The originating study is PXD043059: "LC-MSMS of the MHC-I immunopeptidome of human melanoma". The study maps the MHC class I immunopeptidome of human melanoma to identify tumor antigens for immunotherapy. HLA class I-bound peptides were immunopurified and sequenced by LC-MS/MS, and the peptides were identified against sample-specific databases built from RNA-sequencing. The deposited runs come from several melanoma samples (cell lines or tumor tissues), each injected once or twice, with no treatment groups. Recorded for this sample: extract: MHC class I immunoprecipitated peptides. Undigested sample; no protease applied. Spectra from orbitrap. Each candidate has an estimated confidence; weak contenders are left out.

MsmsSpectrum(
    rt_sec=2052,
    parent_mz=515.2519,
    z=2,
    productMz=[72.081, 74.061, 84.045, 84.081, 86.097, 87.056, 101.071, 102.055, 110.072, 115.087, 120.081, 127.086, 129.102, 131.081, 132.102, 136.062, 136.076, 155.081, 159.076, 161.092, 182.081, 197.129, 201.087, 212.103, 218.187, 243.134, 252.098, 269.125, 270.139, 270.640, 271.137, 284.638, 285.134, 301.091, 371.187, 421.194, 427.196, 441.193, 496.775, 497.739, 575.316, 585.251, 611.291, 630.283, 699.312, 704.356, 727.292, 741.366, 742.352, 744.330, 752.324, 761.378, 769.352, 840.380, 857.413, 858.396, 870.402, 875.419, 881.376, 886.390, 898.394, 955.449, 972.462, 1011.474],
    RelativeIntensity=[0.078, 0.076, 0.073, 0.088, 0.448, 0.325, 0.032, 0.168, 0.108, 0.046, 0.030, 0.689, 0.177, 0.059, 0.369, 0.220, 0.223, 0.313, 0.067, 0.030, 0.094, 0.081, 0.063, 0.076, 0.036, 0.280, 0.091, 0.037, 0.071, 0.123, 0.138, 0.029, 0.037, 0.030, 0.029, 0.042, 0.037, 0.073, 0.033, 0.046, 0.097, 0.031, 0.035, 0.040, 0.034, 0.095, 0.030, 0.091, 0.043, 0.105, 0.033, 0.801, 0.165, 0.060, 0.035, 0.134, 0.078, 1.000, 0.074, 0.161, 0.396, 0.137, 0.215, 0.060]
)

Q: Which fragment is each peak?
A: y1 (132.102), y5 (575.316), y6 (704.356), y7 (761.378), y8 (875.419), y9 (972.462), b2 (155.081), b3 (269.125), b6 (611.291), b8 (769.352), b9 (898.394), y2-H2O (243.134), y8-H2O (857.413), y8-NH3 (858.396), y9-NH3 (955.449), b3-NH3 (252.098), b8-NH3 (752.324), b9-NH3 (881.376), b9-NH3^2+ (441.193), a2 (127.086), a8 (741.366), a9 (870.402), int SA-CO (131.081), int SA (159.076), int AE (201.087), int PN (212.103), Imm-E-H2O (84.045), Imm-L/I (86.097), Imm-N (87.056), Imm-E (102.055)

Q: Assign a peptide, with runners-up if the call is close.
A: GPNGERSAEL
How sure: 99%